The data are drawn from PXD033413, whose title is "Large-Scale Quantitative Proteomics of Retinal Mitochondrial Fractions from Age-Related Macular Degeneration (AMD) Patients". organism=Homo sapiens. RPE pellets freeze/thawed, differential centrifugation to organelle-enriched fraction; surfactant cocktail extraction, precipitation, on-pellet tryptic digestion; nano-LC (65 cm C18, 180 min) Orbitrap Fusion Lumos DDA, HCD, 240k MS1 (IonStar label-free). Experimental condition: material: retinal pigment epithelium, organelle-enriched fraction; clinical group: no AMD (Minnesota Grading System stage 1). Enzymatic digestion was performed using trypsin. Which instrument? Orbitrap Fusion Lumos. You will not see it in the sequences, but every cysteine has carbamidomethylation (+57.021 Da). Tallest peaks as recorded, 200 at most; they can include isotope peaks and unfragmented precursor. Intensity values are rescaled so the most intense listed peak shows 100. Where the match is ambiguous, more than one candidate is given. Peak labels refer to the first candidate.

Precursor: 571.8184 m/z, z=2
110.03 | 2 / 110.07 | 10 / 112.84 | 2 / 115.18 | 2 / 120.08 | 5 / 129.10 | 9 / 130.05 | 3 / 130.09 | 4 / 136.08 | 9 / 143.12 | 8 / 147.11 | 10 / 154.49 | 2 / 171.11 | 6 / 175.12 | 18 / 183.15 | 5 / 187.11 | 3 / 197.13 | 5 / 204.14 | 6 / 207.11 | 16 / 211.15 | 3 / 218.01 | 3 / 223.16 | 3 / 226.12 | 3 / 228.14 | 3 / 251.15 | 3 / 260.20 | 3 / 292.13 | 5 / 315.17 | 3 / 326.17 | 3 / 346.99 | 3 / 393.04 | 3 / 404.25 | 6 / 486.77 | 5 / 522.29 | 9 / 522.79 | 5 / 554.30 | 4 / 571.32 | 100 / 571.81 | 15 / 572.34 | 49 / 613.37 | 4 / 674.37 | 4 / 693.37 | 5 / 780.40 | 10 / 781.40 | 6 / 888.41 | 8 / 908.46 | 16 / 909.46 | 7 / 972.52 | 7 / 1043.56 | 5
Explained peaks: 147.11 [y1 +K]; 204.14 [y2 +G]; 404.25 [y4 +TV]; 972.52 [y9]; 486.77 [y9++]; 1043.56 [y10 +A]; 522.29 [y10++]; 171.11 [b2 +VA]; 228.14 [b3 +G]; 129.10 [y1-H2O]; 130.09 [y1-NH3]; 187.11 [y2-NH3]; 143.12 [a2]; 110.07 [imm H]; 120.08 [imm F]; 522.79 [y10++ 13C]
Best match: VAGNFHITVGK (0.99)
Mods: none
Calculated mass: 1141.6244 Da
Mass error: -1.9 ppm
Intensity explained: 24%
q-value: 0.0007
Organism: Homo sapiens
Observed mass: 1141.622 Da
Order not shown by the fragments: N4-I7, T8-V9